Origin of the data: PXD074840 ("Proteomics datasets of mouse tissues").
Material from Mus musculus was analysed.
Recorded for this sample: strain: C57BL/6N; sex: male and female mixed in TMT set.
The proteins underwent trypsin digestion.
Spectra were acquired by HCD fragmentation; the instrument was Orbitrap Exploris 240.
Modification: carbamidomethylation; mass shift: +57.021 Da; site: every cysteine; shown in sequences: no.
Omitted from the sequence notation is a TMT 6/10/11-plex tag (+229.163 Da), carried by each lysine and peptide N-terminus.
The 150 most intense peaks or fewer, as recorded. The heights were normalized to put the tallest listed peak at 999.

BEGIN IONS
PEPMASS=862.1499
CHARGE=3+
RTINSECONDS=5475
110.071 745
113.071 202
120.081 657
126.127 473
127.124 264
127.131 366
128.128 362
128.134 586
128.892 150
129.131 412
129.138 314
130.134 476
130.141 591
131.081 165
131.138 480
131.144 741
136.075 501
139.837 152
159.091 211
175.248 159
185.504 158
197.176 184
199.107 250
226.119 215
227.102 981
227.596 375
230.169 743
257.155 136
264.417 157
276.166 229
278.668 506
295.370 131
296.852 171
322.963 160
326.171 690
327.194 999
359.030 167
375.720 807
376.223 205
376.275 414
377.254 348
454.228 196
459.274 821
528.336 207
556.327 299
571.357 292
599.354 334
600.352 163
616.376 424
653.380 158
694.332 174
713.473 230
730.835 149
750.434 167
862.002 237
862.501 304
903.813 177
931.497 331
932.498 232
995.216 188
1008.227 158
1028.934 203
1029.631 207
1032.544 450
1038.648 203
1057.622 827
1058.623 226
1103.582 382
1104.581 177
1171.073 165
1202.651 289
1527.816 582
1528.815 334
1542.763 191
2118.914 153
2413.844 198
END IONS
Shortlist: {"TQPPPPPIPEVVATWEAISLGR": "90%"}
Modifications: only the fixed ones
Error: +0.6 ppm
Matched intensity: 52%
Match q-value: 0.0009
Taxon: Mus musculus
Matched peaks:
126.127: reporter
127.124: reporter
127.131: reporter
128.128: reporter
128.134: reporter
129.131: reporter
129.138: reporter
130.134: reporter
130.141: reporter
131.138: reporter
131.144: reporter
159.091: immonium W
230.169: intact tag
326.171: int. PEV
459.274: b2
528.336: a3
556.327: b3
599.354: y6-NH3
600.352: y6-NH3 isotope
616.376: y6
653.380: b4
750.434: b5
931.497: y8
932.498: y8 isotope
1029.631: a8
1032.544: y9
1057.622: b8
1058.623: b8 isotope
1103.582: y10
1104.581: y10 isotope
1202.651: y11
1527.816: y14
1528.815: y14 isotope